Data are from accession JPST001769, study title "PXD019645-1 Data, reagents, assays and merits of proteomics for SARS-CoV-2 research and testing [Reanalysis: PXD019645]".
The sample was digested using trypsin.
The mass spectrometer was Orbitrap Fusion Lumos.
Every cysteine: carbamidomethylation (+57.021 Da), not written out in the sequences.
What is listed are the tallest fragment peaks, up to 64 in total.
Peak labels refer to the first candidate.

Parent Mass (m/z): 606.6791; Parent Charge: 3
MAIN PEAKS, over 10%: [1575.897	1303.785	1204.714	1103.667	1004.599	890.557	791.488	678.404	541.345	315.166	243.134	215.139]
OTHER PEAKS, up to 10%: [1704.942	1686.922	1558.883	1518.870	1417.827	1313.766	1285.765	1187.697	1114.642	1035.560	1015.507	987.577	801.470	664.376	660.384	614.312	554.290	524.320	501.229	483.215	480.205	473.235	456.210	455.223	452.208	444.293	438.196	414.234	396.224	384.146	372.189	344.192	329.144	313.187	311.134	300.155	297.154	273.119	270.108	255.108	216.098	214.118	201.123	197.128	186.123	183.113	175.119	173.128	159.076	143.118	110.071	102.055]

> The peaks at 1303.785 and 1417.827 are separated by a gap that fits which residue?
The distance between the peaks is 114.042, which fits the residue mass of asparagine (N), 114.043.

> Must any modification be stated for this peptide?
The answer is no.

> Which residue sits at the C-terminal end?
R, arginine.

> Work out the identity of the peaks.
175.119 y(1)
444.293 y(4)
541.345 y(5)
678.404 y(6)
791.488 y(7)
890.557 y(8)
1004.599 y(9)
1103.667 y(10)
1204.714 y(11)
1303.785 y(12)
1417.827 y(13)
1518.870 y(14)
1575.897 y(15)
1704.942 y(16)
243.134 b(2)
300.155 b(3)
614.312 b(6)
524.320 y(5)-NH3
987.577 y(9)-NH3
1187.697 y(11)-NH3
1285.765 y(12)-H2O
1686.922 y(16)-H2O
215.139 a(2)
159.076 int. GT
173.128 int. VT-CO
183.113 int. VT-H2O
186.123 int. NV-CO
201.123 int. VT
214.118 int. NV
216.098 int. TN
255.108 int. GTN-H2O
273.119 int. GTN
297.154 int. TNV-H2O
313.187 int. VNV
315.166 int. TNV
372.189 int. GTNV
414.234 int. NVTV
102.055 E immonium
110.071 H immonium

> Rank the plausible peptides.
LEGTNVTVNVLHPGIVR
Conf.: very strong, 99%

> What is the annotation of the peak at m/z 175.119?
m/z 175.119: y(1), the last residue (R), charge 1+.

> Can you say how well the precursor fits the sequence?
We calculate m/z 606.6793, so the error is -0.3 ppm.

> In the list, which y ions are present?
y1, y4, y5, y6, y7, y8, y9, y10, y11, y12, y13, y14, y15 and y16.

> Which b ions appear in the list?
b2, b3 and b6.